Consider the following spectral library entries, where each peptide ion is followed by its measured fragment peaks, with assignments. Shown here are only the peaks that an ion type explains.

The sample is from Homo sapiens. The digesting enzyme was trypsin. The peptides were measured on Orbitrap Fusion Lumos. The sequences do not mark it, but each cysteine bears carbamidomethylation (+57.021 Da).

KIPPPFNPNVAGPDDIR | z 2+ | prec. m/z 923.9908
175.118 (15) y1;
195.113 (6) PP internal;
224.176 (4) b2-H2O;
245.128 (4) PF internal;
288.202 (39) y2;
339.235 (5) b3;
403.228 (7) y3;
553.278 (6) PPPFN internal;
706.350 (6) y13(2+);
706.849 (8) y13(2+) M+1;
743.368 (9) y7;
754.877 (79) y14(2+);
803.403 (100) y15(2+);
842.449 (4) y8;
1053.529 (32) y10;
1167.563 (8) y11;
1411.689 (27) y13;
1508.755 (18) y14;
1605.812 (9) y15
P(correct): 99%

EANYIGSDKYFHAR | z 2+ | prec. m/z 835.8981
173.092 (3) a2;
175.119 (9) y1;
183.076 (5) b2-H2O;
186.088 (2) AN internal;
201.087 (6) b2;
246.155 (6) y2;
250.118 (9) NY-CO internal;
278.113 (5) NY internal;
297.119 (24) b3-H2O;
315.130 (33) b3;
383.214 (8) y3;
450.198 (15) a4;
460.182 (5) b4-H2O;
461.165 (2) b4-NH3;
478.193 (17) b4;
530.282 (10) y4;
540.765 (7) y9(2+);
591.279 (2) b5;
597.303 (4) y10(2+);
597.808 (5) y10(2+) M+1;
678.836 (7) y11(2+);
693.347 (8) y5;
735.859 (7) y12(2+);
771.378 (3) y13(2+);
821.440 (17) y6;
826.892 (12) prec-H2O(2+);
827.394 (15) prec-H2O(2+) M+1;
936.471 (9) y7;
1023.499 (12) y8;
1062.515 (4) y9-H2O;
1063.498 (7) y9-NH3;
1080.520 (100) y9;
1141.518 (3) b10;
1175.591 (2) y10-H2O;
1176.579 (3) y10-NH3;
1193.604 (40) y10;
1356.665 (11) y11
P(correct): 99%

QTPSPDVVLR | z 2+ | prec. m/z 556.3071
175.118 (12) y1;
202.118 (12) a2;
212.102 (24) b2-H2O;
213.087 (12) b2-NH3;
230.113 (15) b2;
349.714 (14) y6(2+);
387.272 (5) y3;
441.757 (12) y8(2+);
486.343 (10) y4;
547.293 (13) prec-H2O(2+);
698.419 (39) y6;
785.449 (18) y7;
865.467 (6) y8-NH3;
882.503 (100) y8
P(correct): 99%